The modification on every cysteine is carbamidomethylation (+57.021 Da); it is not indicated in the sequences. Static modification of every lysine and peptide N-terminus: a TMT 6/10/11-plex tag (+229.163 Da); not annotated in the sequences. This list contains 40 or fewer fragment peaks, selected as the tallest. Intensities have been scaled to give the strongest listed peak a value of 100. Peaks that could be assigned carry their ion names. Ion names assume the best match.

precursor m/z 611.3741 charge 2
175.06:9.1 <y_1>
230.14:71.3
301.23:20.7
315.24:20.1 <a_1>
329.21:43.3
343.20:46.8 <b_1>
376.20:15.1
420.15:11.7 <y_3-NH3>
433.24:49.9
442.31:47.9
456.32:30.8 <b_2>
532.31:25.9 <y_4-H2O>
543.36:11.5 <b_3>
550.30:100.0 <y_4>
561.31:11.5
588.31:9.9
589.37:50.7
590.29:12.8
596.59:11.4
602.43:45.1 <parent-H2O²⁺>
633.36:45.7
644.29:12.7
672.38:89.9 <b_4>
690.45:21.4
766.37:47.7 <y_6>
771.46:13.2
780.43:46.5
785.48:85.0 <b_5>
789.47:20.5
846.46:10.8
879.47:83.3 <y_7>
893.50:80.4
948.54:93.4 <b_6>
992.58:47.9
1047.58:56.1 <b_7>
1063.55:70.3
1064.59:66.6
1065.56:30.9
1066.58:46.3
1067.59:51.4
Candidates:
1. LISELYVR: 99%
Molecular formula: C54[13C]4H97N12[15N]O15; Mass error: +0.4 ppm; Bond coverage: 7 of 7; From protein: Cytochrome c oxidase assembly protein COX18, mitochondrial (COX18, Q8N8Q8); Species: Homo sapiens; Measured neutral mass: 1220.734 Da

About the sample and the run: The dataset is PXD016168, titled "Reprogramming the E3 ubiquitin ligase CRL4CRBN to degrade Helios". Material from Homo sapiens was analysed. Proteolytic enzyme: trypsin. Fragment spectra were generated by CID and measured on Orbitrap Fusion Lumos. MS2 resolution: low (0.5 m/z tolerance).